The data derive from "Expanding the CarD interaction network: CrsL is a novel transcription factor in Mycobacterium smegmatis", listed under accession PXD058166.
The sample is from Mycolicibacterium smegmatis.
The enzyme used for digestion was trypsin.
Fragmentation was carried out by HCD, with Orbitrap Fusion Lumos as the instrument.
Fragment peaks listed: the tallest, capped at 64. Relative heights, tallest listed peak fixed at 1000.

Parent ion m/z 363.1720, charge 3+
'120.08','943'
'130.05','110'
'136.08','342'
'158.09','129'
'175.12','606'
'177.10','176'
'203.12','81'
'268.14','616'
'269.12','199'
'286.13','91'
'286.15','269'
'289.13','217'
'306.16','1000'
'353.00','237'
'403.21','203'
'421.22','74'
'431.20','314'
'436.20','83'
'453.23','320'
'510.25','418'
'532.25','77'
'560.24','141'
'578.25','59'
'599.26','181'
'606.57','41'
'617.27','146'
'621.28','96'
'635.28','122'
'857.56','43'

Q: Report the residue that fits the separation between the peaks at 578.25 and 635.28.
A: That is a gap of 57.03, so it matches glycine (G) (residue mass 57.02).

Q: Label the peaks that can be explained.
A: y1 at 175.12 | y2 at 306.16 | y3 at 453.23 | y4 at 510.25 | b2 at 286.15 | b4 at 578.25 | b5 at 635.28 | y1-NH3 at 158.09 | y2-NH3 at 289.13 | y3-NH3 at 436.20 | y5-H2O at 621.28 | b2-H2O at 268.14 | b2-NH3 at 269.12 | b3-H2O at 431.20 | b4-H2O at 560.24 | b5-H2O at 617.27 | a3 at 421.22 | imm(F) at 120.08 | imm(Y) at 136.08

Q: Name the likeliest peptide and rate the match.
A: ERYEGFMR (prob. 0.99)

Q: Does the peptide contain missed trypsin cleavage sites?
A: The peptide has 1, after R2.